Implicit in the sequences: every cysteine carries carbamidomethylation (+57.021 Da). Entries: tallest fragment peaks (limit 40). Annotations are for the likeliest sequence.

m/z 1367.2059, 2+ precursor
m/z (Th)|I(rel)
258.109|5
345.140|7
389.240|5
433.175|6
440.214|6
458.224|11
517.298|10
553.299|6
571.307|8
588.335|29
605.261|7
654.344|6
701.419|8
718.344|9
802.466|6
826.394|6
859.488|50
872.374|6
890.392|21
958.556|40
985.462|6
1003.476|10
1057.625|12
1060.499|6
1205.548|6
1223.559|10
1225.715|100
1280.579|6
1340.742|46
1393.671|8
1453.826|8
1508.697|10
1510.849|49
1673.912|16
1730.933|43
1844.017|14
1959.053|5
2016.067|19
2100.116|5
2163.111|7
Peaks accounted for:
389.240  y3 +EIK
517.298  y4 +Q
588.335  y5 +A
701.419  y6 +I
802.466  y7 +T
859.488  y8 +G
958.556  y9 +V
1057.625  y10 +V
1225.715  y12 +PA
1340.742  y13 +D
1453.826  y14 +I
1510.849  y15 +G
1673.912  y16 +Y
1730.933  y17 +G
1844.017  y18 +L
1959.053  y19 +D
2016.067  y20 +G
2163.111  y21 +M(ox)
458.224  b5
571.307  b6 +L
718.344  b7 +M(ox)
890.392  b9 +GD
1003.476  b10 +L
1060.499  b11 +G
1223.559  b12 +Y
1280.579  b13 +G
1393.671  b14 +I
1508.697  b15 +D
440.214  b5-H2O
553.299  b6-H2O
654.344  b7-CH4SO
826.394  b9-CH4SO
872.374  b9-H2O
985.462  b10-H2O
1205.548  b12-H2O
258.109  internal QE
345.140  internal SGEA
433.175  internal LM(ox)GD
First choice: LSGEALM(ox)GDLGYGIDPAVVGTIAQEIK
Probability correct: 0.99
Theoretical neutral mass: 2732.3942 Da; Precursor error: +1.1 ppm; Intensity explained: 98%; Neutral mass: 2732.397 Da; Order taken from the database: L1-A5, P16-A17, E25-K27

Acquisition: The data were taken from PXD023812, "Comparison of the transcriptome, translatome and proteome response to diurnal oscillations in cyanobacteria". In terms of species, the sample is from Synechocystis sp. PCC 6803 substr. GT-I. Conditions of this sample: strain: PCC 6803 substrain GT-I; material: cells; medium: BG-11; setting: turbidostat photobioreactor, artificial day-night light regime, 7% CO2. Digested with trypsin. The instrument was Q Exactive HF, and the fragmentation method was HCD.